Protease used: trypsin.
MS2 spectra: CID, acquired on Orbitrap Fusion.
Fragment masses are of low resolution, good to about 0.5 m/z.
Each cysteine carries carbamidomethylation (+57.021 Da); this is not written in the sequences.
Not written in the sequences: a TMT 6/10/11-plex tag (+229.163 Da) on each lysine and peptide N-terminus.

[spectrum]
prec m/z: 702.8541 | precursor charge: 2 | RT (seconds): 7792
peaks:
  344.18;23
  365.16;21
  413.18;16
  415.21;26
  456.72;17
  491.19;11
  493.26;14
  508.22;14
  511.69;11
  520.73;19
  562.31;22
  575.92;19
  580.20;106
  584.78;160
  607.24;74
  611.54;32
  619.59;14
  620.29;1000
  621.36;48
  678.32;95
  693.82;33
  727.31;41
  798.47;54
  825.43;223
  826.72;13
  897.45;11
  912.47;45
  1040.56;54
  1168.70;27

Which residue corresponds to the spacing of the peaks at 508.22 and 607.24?
Delta = 99.02; match: valine (V) (residue mass 99.07).

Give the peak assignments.
365.16,y3 +QAF
493.26,y4 +Q
580.20,y5 +S
727.31,y6 +F
798.47,y7 +A
508.22,b2 +DY
607.24,b3 +V
678.32,b4 +A
825.43,b5 +F
912.47,b6 +S
1040.56,b7 +Q
1168.70,b8 +Q
562.31,y5-H2O
693.82,prec-H2O(2+)

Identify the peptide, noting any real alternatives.
DYVAFSQQAF
Confidence: confident

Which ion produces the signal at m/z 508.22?
mz=508.22; ion=b2; description=the first 2 residues (DY), charge 1+